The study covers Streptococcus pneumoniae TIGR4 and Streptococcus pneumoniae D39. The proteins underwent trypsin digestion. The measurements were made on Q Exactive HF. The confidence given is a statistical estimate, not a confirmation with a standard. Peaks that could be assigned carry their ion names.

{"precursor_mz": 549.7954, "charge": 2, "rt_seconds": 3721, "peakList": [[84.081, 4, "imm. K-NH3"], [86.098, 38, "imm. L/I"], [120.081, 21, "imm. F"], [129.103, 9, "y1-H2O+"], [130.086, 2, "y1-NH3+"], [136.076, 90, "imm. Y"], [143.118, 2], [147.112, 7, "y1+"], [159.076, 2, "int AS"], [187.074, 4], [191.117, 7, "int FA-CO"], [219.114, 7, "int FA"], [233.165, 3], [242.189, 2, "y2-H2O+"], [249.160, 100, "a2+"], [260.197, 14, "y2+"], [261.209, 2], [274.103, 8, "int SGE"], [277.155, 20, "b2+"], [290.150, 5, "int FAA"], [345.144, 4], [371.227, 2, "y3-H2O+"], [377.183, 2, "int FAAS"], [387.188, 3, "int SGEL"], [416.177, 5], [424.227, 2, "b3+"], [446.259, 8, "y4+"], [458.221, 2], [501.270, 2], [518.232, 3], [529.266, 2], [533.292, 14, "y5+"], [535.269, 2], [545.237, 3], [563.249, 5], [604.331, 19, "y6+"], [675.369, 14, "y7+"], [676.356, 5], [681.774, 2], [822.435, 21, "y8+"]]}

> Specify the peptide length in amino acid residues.
It has 10 residues.

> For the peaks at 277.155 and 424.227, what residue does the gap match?
The distance between the peaks is 147.072, which fits the residue mass of phenylalanine (F), 147.068.

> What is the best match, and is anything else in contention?
YIFAASGELK - very high

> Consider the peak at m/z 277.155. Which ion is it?
The ion at m/z 277.155 is b2+, corresponding to the first 2 residues (YI), charge 1+.

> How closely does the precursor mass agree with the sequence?
The theoretical value, m/z 549.7951, yields a relative error of +0.5 ppm.

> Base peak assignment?
The ion a2+ gives the peak at m/z 249.160; it corresponds to the first 2 residues (YI), charge 1+, minus CO.